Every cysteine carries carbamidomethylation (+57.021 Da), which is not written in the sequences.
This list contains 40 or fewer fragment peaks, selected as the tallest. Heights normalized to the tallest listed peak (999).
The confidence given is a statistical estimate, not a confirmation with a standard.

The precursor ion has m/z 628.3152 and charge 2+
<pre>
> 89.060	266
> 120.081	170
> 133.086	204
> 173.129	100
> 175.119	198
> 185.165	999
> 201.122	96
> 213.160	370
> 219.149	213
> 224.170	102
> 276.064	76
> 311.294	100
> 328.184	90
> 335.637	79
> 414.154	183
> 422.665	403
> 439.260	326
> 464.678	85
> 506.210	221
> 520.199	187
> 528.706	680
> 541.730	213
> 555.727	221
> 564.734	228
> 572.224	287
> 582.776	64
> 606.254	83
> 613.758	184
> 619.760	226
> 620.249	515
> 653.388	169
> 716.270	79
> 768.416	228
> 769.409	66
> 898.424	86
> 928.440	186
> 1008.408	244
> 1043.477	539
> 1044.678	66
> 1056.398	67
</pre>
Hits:
- VLDCDTISQAK[Label:13C(6)] - 99%
PTMs: a heavy SILAC label on K11 | Molecular formula: C45[13C]6H88N14O20S | Calculated mass: 1254.6221 Da | Precursor mass error: -5.0 ppm | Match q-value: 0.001 | Order not fixed by the main ion series: V1-L2, T6-I7, S8-Q9, A10-K11
Ion assignments:
<pre>
> 89.060	266 n/a
> 120.081	170 n/a
> 133.086	204 n/a
> 173.129	100 n/a
> 175.119	198 n/a
> 185.165	999 a2
> 201.122	96 n/a
> 213.160	370 b2
> 219.149	213 n/a
> 224.170	102 y2
> 276.064	76 n/a
> 311.294	100 n/a
> 328.184	90 b3
> 335.637	79 n/a
> 414.154	183 n/a
> 422.665	403 n/a
> 439.260	326 y4
> 464.678	85 n/a
> 506.210	221 n/a
> 520.199	187 n/a
> 528.706	680 n/a
> 541.730	213 n/a
> 555.727	221 n/a
> 564.734	228 n/a
> 572.224	287 n/a
> 582.776	64 n/a
> 606.254	83 n/a
> 613.758	184 n/a
> 619.760	226 n/a
> 620.249	515 n/a
> 653.388	169 y6
> 716.270	79 n/a
> 768.416	228 y7
> 769.409	66 n/a
> 898.424	86 n/a
> 928.440	186 y8
> 1008.408	244 n/a
> 1043.477	539 y9
> 1044.678	66 n/a
> 1056.398	67 n/a
</pre>

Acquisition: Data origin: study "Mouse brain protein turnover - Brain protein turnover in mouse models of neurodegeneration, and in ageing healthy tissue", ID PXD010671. Organism of origin: Mus musculus. Conditions of this sample: medium: heavy lysine (13C6-lysine) diet. Digestion enzyme: trypsin. The fragmentation method was HCD, and the measurements were made on Q Exactive.